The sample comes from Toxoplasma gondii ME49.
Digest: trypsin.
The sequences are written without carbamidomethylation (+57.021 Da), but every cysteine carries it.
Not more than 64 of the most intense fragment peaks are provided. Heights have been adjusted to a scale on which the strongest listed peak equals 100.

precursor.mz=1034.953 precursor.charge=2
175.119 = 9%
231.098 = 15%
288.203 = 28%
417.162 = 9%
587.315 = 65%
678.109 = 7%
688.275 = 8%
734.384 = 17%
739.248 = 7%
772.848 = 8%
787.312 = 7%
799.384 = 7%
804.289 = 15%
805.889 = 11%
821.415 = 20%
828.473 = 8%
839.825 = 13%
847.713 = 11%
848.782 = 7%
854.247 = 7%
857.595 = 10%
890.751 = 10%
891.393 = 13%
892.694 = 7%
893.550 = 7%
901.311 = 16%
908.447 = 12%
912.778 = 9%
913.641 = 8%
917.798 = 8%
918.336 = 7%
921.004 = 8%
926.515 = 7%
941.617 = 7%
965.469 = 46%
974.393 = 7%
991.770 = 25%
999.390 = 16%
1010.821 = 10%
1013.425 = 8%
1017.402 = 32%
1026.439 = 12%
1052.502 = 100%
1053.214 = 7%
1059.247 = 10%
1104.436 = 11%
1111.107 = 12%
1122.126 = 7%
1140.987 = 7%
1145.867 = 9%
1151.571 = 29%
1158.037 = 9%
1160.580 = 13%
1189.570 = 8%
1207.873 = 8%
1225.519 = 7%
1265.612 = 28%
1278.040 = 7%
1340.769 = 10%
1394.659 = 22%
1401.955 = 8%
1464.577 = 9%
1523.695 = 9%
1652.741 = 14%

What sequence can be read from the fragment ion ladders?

The neutral mass of the precursor (m/z 1034.953, 2+) is 2067.891 Da.

Beginning at water plus a proton (19.018), read the y ions from the C-terminus:
y1 175.119: +156.101 = R
y2 288.203: +113.084 = L/I
y ion 587.315: +299.112 = an open gap
y ion 734.384: +147.069 = F
y ion 821.415: +87.031 = S
y ion 908.447: +87.032 = S
y ion 965.469: +57.022 = G
y ion 1052.502: +87.033 = S
y ion 1151.571: +99.069 = V
y ion 1265.612: +114.041 = N
y ion 1394.659: +129.047 = E
y ion 1523.695: +129.036 = E
y ion 1652.741: +129.046 = E
Taking the last y ion from MH+ leaves 416.16 = an open gap

b ladder from the N-terminus, baseline proton = 1.007:
b2 231.098: +230.091 = a gap consistent with E + T, or M + V
b ion 417.162: +186.064 = a gap consistent with W, or A + D, or E + G
b ion 804.289: +387.127 = an open gap
b ion 918.336: +114.047 = N
b ion 1017.402: +99.066 = V
b ion 1104.436: +87.034 = S

That gives [gap 230.091][gap 186.064]EEENVSGSSF[gap 299.112]LR; these steps do not settle the rest. L is written for L/I.

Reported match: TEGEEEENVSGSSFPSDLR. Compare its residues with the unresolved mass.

230.091 = TE (calculated 230.090)
186.064 = GE (calculated 186.064)
299.112 = PSD (calculated 299.112)
Total: 2067.887 Da calculated, 2067.891 Da from the precursor.

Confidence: secure, 99%
Peak labels:
175.12: y1
231.10: b2
288.20: y2
417.16: b4
587.32: y5
734.38: y6
804.29: b7
821.42: y7
891.39: y16(2+)
901.31: b8-NH3
908.45: y8
918.34: b8
965.47: y9
999.39: b9-H2O
1017.40: b9
1026.44: p-NH3(2+)
1052.50: y10
1104.44: b10
1151.57: y11
1265.61: y12
1394.66: y13
1464.58: b14-H2O
1523.70: y14
1652.74: y15